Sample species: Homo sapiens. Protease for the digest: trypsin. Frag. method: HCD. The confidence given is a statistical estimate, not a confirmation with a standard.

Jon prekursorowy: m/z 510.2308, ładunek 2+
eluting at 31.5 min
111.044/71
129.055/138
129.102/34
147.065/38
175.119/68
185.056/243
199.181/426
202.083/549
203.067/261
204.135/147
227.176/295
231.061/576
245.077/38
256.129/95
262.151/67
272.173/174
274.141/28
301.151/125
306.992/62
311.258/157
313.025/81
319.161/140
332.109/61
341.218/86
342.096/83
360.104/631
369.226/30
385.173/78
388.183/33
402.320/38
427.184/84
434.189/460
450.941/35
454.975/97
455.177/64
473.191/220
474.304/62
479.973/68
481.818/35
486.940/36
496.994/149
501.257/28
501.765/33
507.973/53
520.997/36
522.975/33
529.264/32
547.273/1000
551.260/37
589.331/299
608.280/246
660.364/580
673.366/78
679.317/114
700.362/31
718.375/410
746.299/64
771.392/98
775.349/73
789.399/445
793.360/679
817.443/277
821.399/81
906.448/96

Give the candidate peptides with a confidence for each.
{"DDQ[Deamidated]LLDDGK": 0.99}

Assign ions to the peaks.
129.102	y1-H2O
199.181	internal LL-CO
203.067	a2
204.135	y2
227.176	internal LL
231.061	b2
245.077	internal DQ[Deamidated]
274.141	y5(2+)
301.151	y3-H2O
319.161	y3
332.109	a3
342.096	b3-H2O
360.104	b3
434.189	y4
455.177	b4-H2O
473.191	b4
529.264	y5-H2O
547.273	y5
660.364	y6
771.392	y7-H2O
789.399	y7

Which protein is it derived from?
Elongin-B (ELOB, Q15370), residues 47 to 55.

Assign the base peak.
The annotation at m/z 547.273 is y5, which stands for the last 5 residues (LDDGK), charge 1+.

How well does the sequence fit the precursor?
The m/z calculates to 510.2300, so the error is +1.5 ppm.

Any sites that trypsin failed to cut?
No.